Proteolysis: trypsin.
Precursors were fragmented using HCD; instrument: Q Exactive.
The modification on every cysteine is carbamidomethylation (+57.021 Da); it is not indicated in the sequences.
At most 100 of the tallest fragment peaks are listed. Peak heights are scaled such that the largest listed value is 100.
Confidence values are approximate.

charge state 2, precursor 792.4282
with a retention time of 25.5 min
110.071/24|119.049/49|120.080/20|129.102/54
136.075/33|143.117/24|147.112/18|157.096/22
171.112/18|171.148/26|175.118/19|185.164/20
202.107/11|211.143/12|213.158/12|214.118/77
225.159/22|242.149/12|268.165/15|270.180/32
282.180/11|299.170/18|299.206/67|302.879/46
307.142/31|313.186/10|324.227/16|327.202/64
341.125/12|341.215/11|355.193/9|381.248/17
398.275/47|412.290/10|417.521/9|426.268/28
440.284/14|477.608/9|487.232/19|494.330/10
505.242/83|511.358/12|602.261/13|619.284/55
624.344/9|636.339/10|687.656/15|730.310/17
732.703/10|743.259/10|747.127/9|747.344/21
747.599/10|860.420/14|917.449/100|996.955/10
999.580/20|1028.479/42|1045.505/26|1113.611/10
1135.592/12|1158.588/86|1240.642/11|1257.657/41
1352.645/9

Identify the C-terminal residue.
Lysine (K)

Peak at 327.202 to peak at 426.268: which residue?
The step is 99.066; valine (V) has residue mass 99.068 and matches it.

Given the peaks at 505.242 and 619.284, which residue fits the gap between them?
Gap: 114.042 | Match: asparagine (N) | Residue mass: 114.043

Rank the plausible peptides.
1. GVGLVLQGLQNPTCK, 99%

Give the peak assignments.
129.102 a2; 143.117 internal GL-CO; 147.112 y1; 157.096 b2; 171.112 internal GL; 185.164 internal LV-CO; 213.158 internal LV; 214.118 b3; 242.149 internal LQ; 270.180 internal VGL; 299.170 internal LQG; 299.206 a4; 307.142 y2; 327.202 b4; 341.215 internal VLQ; 398.275 a5; 426.268 b5; 487.232 y4-H2O; 505.242 y4; 602.261 y5-NH3; 619.284 y5; 730.310 y6-NH3; 747.344 y6; 860.420 y7; 917.449 y8; 1028.479 y9-NH3; 1045.505 y9; 1158.588 y10; 1257.657 y11

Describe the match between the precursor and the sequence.
The error is -5.2 ppm relative to the theoretical m/z of 792.4323.

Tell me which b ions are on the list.
b2, b3, b4 and b5.

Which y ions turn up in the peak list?
y1, y2, y4, y5, y6, y7, y8, y9, y10 and y11.

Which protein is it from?
Ribonuclease inhibitor (Rnh1, Q91VI7), residues 67 to 81.